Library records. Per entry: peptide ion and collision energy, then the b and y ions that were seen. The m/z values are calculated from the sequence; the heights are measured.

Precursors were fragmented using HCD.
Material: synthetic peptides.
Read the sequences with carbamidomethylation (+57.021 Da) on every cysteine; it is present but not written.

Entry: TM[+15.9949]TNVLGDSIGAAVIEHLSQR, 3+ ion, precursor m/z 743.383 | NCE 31
[175.119,17] y1
[249.090,70] b2
[303.178,6] y2
[320.680,3] y5 2+
[350.138,17] b3
[385.201,3] y6 2+
[390.210,26] y3
[441.743,11] y7 2+
[464.181,20] b4
[491.277,9] y8 2+
[503.294,17] y4
[526.796,7] y9 2+
[562.315,8] y10 2+
[563.249,37] b5
[590.825,25] y11 2+
[640.353,39] y5
[647.367,14] y12 2+
[676.333,7] b6
[690.883,19] y13 2+
[748.397,16] y14 2+
[769.395,51] y6
[776.908,79] y15 2+
[833.450,100] y16 2+
[882.479,64] y7
[882.984,23] y17 2+
[940.005,16] y18 2+
[981.548,46] y8
[990.529,36] y19 2+
[1052.585,35] y9
[1123.622,16] y10
[1180.643,70] y11
[1293.727,3] y12
[1380.759,6] y13
[1552.808,6] y15

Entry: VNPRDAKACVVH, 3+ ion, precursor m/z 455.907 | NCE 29
[156.077,100] y1
[214.119,23] b2
[255.145,20] y2
[257.626,1] y4 2+
[293.144,4] y5 2+
[354.214,6] y3
[357.192,7] y6 2+
[391.219,1] b7 2+
[392.710,42] y7 2+
[426.738,9] b8 2+
[467.272,1] b4
[506.753,5] b9 2+
[514.244,13] y4
[528.274,1] y9 2+
[556.287,7] b10 2+
[576.801,82] y10 2+
[582.299,43] b5
[585.281,26] y5
[605.822,3] b11 2+
[633.822,34] y11 2+
[653.337,4] b6
[713.376,1] y6
[781.432,5] b7
[899.440,2] y8
[1012.499,1] b9
[1111.568,4] b10

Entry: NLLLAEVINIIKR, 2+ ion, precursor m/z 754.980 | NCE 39
[175.119,27] y1
[228.134,68] b2
[303.214,7] y2
[341.218,72] b3
[416.298,6] y3
[454.302,5] b4
[492.814,3] y8 2+
[525.340,2] b5
[528.332,1] y9 2+
[529.382,4] y4
[643.425,14] y5
[654.382,1] b6
[753.451,4] b7
[756.509,27] y6
[855.577,32] y7
[984.620,43] y8
[1055.657,100] y9
[1168.741,75] y10
[1281.825,30] y11